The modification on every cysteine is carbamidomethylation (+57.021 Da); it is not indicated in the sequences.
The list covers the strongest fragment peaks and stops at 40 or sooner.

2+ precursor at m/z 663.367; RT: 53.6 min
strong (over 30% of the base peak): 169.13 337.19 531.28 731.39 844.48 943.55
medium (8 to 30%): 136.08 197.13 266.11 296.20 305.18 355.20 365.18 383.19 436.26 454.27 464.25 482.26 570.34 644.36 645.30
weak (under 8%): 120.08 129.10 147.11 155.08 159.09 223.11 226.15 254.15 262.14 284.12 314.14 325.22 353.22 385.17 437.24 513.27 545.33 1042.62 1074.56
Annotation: y1-18 129.10; y1 147.11; int. GP 155.08; int. PV-28 169.13; int. PV 197.13; int. GPV 254.15; b3-18 266.11; b3 284.12; int. PVV 296.20; y3 305.18; int. PES 314.14; int. GPVV 353.22; a4 355.20; b4-18 365.18; b4 383.19; int. PESA 385.17; a5 454.27; b5-18 464.25; b5 482.26; y5-18 513.27; y5 531.28; y11(2+) 570.34; y6 644.36; y7 731.39; y8 844.48; y9 943.55; y10 1042.62
Assignment: EGPVVISIPESAK
Est. probability: 99%
Also possible: none found
Molecular formula: C59H100N14O20
Share of listed intensity explained: 79%
Backbone bonds with an ion: 9 of 12
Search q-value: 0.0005
Protein's organism: Aspergillus oryzae
Termini: one end was not made by the enzyme
Stretches of unproven order: E1-G2, P9-E10, S11-A12

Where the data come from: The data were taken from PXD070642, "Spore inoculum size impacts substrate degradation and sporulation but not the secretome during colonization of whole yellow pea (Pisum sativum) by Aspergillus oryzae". The study's record names Lathyrus oleraceus and Aspergillus oryzae RIB40. Conditions of this sample: material: aqueous extract of colonized pea; time: 7 days; medium: whole yellow pea (solid-state fermentation). The peptides result from digestion with trypsin. Recorded on Orbitrap Exploris 480.